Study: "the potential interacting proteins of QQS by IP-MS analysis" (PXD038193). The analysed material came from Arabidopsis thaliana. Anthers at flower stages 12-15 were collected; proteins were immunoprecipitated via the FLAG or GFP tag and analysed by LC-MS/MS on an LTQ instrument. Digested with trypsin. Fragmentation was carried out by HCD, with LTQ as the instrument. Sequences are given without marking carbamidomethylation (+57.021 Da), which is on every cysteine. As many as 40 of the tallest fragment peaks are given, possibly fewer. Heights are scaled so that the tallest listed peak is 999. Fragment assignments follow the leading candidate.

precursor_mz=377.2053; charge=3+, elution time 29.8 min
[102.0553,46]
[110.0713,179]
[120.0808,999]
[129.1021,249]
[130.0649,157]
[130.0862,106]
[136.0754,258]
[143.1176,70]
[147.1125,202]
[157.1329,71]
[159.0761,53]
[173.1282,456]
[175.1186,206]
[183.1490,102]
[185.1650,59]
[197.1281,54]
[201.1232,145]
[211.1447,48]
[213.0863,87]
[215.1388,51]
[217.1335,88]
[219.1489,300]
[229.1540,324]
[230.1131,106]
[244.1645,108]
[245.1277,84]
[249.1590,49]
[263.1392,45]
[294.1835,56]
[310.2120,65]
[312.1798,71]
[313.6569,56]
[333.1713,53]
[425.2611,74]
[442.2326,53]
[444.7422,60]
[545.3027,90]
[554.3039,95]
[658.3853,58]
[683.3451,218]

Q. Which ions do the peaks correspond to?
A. {"y1 +R": 175.1186, "y2 +H": 312.1798, "y3 +L": 425.2611, "y4 +E": 554.3039, "y5 +E": 683.3451, "y7^2 +SL": 442.2326, "y5-18^2": 333.1713, "a2": 219.1489, "imm. E": 102.0553, "imm. H": 110.0713, "imm. F": 120.0808}

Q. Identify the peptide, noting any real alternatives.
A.
  FVSLEELHR [very strong, 99%]